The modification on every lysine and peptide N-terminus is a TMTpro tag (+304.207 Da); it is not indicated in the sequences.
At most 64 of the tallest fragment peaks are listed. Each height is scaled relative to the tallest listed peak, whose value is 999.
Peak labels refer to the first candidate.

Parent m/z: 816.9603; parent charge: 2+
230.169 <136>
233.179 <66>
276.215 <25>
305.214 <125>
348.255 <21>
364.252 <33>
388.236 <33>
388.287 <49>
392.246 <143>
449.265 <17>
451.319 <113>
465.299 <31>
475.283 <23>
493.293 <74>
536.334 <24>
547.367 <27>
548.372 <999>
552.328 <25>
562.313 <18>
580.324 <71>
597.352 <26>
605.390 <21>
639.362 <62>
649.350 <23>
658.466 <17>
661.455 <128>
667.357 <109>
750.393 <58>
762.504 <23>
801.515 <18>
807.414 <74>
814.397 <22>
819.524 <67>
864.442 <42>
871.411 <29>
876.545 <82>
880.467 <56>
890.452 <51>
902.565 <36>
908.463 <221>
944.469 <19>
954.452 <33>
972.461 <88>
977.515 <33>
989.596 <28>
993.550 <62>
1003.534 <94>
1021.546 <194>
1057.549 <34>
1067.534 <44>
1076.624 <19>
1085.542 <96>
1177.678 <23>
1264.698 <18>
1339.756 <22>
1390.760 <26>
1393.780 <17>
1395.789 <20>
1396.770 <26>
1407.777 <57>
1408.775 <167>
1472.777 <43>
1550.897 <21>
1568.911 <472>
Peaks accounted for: 451.319 [y1]; 548.372 [y2]; 661.455 [y3]; 762.504 [y4]; 819.524 [y5]; 392.246 [b1]; 493.293 [b2]; 580.324 [b3]; 667.357 [b4]; 814.397 [b5]; 871.411 [b6]; 972.461 [b7]; 1085.542 [b8]; 801.515 [y5-H2O]; 902.565 [y6-CH4SO]; 989.596 [y7-CH4SO]; 1076.624 [y8-CH4SO]; 1177.678 [y9-CH4SO]; 475.283 [b2-H2O]; 562.313 [b3-H2O]; 649.350 [b4-H2O]; 750.393 [b5-CH4SO]; 807.414 [b6-CH4SO]; 908.463 [b7-CH4SO]; 954.452 [b7-H2O]; 1021.546 [b8-CH4SO]; 1067.534 [b8-H2O]; 364.252 [a1]; 465.299 [a2]; 552.328 [a3]; 639.362 [a4]; 944.469 [a7]; 1057.549 [a8]; 305.214 [whole tag]
Peptide candidates:
  STSSM(+15.99)GTLPK (confidence 99%)
Formula: C57[13C]14H123N13[15N]4O23S | Precursor mass error: +0.7 ppm | Share of listed intensity explained: 64% | Cleavages seen: 9 of 9 | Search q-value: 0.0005 | Neutral mass: 1631.906 Da

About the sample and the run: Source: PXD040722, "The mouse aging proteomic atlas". Material from Mus musculus was analysed. The enzyme used for digestion was trypsin. Recorded on Orbitrap Fusion Lumos.